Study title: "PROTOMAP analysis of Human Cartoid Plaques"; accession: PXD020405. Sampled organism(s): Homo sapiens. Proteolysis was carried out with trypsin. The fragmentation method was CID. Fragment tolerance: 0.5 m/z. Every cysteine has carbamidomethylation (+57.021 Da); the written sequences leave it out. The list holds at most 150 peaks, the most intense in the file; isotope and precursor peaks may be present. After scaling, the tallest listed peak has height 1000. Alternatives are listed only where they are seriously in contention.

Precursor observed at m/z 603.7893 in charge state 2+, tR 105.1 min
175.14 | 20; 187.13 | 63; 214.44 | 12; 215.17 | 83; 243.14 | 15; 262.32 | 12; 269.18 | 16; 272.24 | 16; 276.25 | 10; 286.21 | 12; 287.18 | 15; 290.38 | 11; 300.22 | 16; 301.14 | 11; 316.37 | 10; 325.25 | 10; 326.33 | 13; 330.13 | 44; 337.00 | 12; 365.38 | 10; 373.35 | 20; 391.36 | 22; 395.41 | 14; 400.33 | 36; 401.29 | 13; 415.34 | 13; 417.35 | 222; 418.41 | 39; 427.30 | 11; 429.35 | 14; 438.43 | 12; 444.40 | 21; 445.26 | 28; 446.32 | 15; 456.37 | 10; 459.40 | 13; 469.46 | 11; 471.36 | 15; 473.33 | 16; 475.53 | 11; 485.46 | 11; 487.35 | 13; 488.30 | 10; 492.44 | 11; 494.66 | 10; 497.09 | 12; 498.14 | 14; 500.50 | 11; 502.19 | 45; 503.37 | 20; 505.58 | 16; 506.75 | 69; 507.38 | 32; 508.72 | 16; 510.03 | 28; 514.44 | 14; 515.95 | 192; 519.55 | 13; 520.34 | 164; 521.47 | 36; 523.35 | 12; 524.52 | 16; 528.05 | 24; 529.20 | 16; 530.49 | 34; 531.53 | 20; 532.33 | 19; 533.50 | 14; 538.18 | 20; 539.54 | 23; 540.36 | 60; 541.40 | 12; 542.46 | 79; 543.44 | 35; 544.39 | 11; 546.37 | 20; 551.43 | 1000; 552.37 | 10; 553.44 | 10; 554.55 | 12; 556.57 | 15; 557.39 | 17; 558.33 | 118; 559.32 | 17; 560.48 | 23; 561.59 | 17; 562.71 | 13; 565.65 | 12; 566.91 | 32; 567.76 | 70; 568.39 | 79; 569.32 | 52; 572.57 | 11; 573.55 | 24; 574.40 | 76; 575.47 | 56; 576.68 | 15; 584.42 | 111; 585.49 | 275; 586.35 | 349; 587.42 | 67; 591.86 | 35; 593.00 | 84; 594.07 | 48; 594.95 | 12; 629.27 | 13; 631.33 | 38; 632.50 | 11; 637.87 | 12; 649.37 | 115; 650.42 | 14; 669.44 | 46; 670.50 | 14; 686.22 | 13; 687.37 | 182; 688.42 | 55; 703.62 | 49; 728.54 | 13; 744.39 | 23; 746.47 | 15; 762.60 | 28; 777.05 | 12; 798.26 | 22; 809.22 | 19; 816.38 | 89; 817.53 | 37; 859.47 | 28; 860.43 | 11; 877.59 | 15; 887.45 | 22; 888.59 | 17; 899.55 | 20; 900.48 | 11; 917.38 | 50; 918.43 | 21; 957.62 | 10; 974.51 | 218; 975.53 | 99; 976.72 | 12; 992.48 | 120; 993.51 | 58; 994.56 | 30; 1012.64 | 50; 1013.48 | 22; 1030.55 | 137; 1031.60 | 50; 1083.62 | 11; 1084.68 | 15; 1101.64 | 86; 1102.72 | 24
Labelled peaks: 391.36: y4, 520.34: y5, 649.37: y6, 992.48: y9, 215.17: b2, 330.13: b3, 445.26: b4, 558.33: b5, 687.37: b6, 816.38: b7, 917.38: b8, 1030.55: b9, 1101.64: b10, 631.33: y6-18, 744.39: y7-18, 859.47: y8-18, 974.51: y9-18, 540.36: b5-18, 669.44: b6-18, 187.13: a2, 417.35: a4, 521.47: y5+i, 541.40: b5-18+i, 559.32: b5+i, 632.50: y6-18+i, 650.42: y6+i, 670.50: b6-18+i, 688.42: b6+i, 817.53: b7+i, 860.43: y8-18+i, 918.43: b8+i, 975.53: y9-18+i, 993.51: y9+i, 1031.60: b9+i, 1102.72: b10+i
Best match: TIDDLEETLAS
Confidence: near certain, 99%
Modifications: none
Chemical formula: C50H83N11O23
Matched intensity: 36%